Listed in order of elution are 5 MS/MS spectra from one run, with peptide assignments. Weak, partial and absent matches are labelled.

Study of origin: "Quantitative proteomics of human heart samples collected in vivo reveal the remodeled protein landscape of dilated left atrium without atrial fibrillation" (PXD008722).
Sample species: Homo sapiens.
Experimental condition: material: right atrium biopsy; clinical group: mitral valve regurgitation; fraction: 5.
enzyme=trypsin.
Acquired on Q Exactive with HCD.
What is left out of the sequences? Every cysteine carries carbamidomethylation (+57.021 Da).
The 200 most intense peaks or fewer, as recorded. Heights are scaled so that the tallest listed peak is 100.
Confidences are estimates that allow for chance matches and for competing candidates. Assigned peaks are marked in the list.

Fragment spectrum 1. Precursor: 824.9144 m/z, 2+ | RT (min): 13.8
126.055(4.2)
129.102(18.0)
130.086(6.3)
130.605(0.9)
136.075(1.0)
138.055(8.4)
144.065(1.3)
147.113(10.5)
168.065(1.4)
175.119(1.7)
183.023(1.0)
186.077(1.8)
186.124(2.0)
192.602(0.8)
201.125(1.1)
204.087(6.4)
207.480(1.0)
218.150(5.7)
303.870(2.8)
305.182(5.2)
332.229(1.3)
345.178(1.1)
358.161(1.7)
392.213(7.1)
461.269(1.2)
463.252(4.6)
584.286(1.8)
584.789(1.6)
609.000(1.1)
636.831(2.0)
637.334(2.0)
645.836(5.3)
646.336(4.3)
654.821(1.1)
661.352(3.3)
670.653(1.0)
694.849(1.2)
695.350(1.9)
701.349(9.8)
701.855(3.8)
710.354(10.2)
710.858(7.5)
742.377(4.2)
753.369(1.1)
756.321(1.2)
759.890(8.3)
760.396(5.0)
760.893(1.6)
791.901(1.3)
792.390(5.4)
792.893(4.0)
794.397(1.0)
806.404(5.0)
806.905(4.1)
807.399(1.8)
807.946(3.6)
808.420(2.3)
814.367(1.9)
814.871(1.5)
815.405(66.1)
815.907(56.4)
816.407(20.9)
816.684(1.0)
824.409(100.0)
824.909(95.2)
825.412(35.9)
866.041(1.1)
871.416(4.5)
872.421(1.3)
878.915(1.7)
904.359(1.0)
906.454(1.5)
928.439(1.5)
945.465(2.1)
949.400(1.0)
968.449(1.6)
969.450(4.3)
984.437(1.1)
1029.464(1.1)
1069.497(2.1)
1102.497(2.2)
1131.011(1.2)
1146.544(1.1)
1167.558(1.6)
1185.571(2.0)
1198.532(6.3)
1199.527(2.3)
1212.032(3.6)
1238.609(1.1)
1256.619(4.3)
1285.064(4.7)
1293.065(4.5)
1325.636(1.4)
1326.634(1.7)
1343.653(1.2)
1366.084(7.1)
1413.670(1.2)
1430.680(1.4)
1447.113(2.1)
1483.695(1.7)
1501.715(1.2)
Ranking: no reliable match

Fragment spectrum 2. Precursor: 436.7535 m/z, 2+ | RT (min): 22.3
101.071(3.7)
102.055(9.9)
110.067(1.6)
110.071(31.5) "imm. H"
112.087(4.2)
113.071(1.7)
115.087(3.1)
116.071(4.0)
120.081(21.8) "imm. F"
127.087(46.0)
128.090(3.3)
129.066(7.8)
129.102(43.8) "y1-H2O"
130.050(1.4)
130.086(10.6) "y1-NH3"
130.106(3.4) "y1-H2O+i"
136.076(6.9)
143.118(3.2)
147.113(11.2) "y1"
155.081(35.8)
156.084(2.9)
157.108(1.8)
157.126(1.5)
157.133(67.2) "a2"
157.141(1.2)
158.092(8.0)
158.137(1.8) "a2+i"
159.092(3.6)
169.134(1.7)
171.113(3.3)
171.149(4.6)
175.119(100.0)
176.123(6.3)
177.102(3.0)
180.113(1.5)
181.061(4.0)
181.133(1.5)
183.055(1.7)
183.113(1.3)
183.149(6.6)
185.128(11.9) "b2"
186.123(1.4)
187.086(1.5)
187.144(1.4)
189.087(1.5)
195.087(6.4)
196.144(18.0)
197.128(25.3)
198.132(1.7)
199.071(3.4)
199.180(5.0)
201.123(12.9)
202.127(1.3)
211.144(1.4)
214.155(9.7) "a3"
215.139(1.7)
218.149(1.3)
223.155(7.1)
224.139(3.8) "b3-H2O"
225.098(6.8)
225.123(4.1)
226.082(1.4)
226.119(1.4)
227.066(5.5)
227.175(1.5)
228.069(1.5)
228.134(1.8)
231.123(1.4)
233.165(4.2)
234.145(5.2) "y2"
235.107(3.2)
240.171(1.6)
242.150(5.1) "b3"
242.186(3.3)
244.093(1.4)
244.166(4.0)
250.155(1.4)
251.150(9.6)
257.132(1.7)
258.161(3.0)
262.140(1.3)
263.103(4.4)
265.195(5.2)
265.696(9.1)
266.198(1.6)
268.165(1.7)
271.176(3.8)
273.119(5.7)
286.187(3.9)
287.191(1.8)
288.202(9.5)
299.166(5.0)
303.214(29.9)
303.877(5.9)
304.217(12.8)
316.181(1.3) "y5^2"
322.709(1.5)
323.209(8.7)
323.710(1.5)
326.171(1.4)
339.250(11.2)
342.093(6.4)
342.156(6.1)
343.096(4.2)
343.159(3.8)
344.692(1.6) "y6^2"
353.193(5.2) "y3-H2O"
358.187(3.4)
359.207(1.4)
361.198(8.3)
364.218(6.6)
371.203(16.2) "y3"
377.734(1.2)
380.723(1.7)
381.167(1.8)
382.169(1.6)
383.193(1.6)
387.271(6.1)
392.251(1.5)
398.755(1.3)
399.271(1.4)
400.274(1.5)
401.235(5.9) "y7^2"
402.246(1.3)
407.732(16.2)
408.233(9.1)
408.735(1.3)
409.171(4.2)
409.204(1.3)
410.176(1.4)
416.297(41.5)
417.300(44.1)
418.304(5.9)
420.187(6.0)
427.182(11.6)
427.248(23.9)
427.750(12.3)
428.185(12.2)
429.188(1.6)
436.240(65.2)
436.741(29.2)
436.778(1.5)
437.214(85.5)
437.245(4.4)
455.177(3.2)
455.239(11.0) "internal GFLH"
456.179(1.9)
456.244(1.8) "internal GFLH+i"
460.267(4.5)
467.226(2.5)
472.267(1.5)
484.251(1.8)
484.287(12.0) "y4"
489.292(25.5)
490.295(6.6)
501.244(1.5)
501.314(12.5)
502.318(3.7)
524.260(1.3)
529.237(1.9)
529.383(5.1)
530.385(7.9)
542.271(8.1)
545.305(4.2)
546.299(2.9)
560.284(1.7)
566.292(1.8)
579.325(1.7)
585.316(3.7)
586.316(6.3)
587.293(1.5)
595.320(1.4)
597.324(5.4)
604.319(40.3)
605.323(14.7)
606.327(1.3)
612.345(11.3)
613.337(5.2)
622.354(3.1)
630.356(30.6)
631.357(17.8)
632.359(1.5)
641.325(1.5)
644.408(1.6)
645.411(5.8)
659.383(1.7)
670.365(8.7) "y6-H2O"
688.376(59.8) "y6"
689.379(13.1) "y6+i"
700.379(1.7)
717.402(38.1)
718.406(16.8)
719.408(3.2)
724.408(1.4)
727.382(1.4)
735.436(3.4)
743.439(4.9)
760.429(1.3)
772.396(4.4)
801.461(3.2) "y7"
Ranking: {"ALGFLHSK": "95%"}
Calculated monoisotopic mass: 871.4916 Da
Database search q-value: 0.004
Protein: Integrator complex subunit 12 (INTS12, Q96CB8)

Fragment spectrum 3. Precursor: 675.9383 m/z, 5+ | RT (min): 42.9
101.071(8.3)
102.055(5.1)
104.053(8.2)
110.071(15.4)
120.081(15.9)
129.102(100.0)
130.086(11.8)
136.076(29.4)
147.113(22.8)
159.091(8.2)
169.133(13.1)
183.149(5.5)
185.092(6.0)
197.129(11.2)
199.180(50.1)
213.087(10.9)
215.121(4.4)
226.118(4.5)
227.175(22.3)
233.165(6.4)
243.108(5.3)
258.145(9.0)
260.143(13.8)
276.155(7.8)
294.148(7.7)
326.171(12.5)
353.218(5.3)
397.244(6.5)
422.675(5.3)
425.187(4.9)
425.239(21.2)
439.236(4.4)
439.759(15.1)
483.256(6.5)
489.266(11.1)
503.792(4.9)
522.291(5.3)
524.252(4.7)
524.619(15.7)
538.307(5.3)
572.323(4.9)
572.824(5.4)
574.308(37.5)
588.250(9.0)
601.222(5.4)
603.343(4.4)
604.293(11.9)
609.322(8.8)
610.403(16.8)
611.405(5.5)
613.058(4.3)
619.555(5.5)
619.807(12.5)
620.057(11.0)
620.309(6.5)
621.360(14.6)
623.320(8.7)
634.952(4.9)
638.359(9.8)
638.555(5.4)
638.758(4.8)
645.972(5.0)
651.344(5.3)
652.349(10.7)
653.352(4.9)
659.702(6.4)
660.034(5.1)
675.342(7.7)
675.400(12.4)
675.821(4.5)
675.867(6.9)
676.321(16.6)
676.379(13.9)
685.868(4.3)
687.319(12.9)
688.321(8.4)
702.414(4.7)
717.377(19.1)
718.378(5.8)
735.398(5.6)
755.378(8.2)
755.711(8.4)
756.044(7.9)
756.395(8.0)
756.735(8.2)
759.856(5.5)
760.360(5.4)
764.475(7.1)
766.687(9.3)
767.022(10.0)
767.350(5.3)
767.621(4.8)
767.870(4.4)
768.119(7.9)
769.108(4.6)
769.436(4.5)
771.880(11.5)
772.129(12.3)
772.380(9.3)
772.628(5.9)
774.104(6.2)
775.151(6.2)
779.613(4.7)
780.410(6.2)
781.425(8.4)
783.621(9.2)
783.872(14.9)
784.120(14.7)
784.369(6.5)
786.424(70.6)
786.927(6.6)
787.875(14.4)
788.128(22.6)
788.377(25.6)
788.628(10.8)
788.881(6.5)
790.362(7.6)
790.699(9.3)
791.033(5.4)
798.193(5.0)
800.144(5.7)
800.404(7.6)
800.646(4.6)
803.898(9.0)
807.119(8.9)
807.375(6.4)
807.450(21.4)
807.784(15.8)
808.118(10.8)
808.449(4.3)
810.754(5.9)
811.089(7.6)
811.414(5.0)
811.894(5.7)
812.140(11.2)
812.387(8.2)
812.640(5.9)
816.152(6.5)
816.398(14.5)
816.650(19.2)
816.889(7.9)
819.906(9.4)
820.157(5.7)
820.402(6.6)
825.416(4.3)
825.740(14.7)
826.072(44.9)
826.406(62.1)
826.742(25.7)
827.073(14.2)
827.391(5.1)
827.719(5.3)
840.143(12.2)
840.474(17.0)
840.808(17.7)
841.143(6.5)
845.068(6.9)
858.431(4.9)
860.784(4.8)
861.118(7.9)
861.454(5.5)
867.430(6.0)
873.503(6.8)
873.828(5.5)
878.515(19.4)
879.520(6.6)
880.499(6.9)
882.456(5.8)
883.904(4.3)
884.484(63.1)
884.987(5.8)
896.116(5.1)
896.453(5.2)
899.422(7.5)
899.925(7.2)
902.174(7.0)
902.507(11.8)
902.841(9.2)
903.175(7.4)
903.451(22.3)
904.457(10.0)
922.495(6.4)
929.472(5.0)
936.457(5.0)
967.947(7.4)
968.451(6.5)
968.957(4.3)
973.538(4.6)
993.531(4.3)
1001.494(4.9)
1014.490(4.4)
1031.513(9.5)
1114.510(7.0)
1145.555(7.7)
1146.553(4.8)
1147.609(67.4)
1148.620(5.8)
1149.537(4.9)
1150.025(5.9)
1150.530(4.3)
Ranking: unidentified

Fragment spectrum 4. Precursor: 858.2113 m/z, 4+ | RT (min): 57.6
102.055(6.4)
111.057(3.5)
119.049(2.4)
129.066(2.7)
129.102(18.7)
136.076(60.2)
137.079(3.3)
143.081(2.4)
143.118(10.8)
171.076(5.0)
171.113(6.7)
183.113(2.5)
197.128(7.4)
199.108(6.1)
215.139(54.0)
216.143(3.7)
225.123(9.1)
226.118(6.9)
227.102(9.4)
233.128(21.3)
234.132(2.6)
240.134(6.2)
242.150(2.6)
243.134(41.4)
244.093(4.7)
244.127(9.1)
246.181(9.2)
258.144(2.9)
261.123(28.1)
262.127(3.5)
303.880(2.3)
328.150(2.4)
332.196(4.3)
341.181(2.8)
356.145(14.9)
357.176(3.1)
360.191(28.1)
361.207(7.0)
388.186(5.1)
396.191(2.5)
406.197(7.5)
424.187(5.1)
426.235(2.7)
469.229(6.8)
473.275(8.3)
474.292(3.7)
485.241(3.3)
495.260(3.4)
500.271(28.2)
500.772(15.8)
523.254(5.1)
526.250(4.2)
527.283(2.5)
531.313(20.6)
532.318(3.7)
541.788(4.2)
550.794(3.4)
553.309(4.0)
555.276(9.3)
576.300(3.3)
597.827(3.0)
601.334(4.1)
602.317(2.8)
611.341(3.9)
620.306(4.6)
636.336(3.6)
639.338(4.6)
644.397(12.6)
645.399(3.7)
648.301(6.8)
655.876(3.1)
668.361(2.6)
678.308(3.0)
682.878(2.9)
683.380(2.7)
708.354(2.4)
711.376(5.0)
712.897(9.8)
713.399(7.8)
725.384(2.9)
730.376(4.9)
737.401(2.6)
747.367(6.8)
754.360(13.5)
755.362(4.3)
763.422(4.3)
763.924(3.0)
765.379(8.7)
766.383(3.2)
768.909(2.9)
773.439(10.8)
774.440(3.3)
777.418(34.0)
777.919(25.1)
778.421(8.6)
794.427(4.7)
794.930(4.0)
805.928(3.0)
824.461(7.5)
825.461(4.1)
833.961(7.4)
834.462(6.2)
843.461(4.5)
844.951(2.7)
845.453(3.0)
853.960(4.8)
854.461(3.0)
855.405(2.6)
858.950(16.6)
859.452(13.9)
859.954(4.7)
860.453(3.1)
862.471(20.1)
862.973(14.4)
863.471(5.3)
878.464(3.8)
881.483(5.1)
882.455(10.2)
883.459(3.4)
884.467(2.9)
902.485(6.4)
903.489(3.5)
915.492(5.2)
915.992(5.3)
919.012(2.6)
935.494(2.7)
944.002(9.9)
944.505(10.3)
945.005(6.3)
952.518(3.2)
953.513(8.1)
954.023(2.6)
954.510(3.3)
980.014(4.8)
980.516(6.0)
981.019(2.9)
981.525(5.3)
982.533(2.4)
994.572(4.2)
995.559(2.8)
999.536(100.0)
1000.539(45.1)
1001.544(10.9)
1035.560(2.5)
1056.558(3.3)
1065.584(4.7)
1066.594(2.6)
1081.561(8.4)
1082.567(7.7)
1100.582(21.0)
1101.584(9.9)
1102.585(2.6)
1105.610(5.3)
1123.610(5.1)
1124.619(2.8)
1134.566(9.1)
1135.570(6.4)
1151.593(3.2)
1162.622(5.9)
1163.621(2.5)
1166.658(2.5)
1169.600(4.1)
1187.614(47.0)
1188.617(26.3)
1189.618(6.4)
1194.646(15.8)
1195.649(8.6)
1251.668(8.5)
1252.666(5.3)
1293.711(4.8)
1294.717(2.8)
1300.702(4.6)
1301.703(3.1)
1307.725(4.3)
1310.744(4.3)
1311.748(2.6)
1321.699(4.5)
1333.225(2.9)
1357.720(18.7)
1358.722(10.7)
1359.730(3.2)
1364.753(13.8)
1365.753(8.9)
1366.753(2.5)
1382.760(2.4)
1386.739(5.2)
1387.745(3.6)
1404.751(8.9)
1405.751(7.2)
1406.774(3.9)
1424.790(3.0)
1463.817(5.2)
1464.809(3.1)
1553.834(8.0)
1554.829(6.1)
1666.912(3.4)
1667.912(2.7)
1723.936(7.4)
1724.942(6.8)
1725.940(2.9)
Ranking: unknown

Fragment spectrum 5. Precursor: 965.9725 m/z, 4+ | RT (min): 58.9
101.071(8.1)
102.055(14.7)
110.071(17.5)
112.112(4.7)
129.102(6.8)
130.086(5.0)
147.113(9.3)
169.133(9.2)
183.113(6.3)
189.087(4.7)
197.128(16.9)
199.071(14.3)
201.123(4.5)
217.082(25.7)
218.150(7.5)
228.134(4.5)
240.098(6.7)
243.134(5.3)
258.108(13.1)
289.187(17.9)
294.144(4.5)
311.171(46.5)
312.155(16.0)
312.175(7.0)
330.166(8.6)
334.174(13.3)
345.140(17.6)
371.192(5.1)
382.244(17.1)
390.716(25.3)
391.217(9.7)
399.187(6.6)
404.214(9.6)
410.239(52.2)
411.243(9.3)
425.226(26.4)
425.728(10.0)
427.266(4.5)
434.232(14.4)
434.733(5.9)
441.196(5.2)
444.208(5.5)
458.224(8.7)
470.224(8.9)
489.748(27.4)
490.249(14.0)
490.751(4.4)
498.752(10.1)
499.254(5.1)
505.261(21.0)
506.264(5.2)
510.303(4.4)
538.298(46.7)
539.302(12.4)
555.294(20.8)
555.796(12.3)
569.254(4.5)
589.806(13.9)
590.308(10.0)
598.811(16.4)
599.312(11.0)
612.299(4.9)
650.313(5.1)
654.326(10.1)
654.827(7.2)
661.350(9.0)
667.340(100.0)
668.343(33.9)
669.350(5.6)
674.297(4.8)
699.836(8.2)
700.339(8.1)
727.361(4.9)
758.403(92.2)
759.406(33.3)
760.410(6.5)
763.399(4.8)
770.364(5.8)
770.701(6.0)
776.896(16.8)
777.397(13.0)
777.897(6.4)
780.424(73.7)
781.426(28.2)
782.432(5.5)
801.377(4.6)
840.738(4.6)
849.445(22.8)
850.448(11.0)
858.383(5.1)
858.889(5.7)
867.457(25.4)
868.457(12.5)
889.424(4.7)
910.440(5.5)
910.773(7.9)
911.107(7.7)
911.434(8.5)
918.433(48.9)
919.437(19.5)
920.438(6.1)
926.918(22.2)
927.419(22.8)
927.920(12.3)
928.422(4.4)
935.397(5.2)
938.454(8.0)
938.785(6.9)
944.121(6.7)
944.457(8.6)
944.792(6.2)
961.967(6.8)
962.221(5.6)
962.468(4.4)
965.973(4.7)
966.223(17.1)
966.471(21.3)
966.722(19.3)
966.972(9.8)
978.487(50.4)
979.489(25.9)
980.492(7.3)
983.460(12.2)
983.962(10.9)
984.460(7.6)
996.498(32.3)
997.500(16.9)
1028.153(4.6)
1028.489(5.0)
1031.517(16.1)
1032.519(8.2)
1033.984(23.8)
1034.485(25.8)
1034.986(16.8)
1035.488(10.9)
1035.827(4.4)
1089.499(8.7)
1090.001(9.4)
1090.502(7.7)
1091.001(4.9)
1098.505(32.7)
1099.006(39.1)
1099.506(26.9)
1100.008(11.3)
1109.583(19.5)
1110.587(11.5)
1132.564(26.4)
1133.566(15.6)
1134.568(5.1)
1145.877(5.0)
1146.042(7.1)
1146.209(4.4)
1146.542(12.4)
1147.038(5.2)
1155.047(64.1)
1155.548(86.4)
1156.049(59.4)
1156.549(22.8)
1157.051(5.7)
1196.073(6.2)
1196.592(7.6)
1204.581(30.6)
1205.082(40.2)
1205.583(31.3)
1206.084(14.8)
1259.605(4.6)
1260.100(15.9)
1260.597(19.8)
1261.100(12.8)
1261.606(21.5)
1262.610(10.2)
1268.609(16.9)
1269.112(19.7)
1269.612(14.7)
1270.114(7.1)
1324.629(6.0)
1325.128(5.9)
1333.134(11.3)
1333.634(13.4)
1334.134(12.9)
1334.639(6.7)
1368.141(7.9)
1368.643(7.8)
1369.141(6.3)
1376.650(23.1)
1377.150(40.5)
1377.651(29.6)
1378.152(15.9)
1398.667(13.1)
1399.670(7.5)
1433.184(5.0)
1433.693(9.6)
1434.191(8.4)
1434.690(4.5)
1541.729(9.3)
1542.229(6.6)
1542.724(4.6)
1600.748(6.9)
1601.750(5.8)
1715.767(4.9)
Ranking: not identified